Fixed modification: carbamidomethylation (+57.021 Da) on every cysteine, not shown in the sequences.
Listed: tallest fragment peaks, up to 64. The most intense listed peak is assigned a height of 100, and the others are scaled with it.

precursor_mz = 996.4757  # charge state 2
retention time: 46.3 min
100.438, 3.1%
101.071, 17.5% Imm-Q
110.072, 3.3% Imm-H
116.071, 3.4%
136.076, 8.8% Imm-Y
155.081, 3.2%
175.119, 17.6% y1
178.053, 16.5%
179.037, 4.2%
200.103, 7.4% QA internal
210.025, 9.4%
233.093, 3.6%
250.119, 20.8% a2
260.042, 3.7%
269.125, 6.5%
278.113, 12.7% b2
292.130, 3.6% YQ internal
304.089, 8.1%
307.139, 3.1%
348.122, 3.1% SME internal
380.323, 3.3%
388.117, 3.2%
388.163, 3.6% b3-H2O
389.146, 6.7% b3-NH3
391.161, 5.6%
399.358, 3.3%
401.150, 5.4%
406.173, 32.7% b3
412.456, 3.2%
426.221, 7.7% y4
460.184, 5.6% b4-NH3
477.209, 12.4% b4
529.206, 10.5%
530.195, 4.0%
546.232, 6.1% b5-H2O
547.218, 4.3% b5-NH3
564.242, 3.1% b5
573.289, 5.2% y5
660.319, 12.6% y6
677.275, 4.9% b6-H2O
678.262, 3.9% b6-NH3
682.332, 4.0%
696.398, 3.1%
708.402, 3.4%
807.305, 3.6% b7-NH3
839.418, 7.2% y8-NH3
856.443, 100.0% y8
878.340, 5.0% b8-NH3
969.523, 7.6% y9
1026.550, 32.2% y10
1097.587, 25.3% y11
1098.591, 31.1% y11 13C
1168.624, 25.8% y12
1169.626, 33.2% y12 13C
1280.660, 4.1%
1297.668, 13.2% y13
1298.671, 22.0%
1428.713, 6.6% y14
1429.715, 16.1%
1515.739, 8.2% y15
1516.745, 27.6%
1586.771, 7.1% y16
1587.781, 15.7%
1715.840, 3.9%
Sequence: NYQASMEAAGIPVSFGGHR
Probability correct: 99%
Chemical formula: C86H130N26O27S | Precursor mass error: +2.5 ppm | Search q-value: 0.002 | Protein's organism: Homo sapiens | Neutral mass: 1990.937 Da

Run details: Species of origin: Homo sapiens. The sample: strain: SK-LMS-1; material: cell lysate; genotype: HDAC4-GFP expression; treatment: HDAC4-GFP pull-down (GFP-Trap beads); extract: immunoprecipitate, in-gel trypsin digest; method: nano LC-MS/MS, Top20 data-dependent acquisition. Proteolysis was carried out with trypsin. Fragmentation was done with HCD.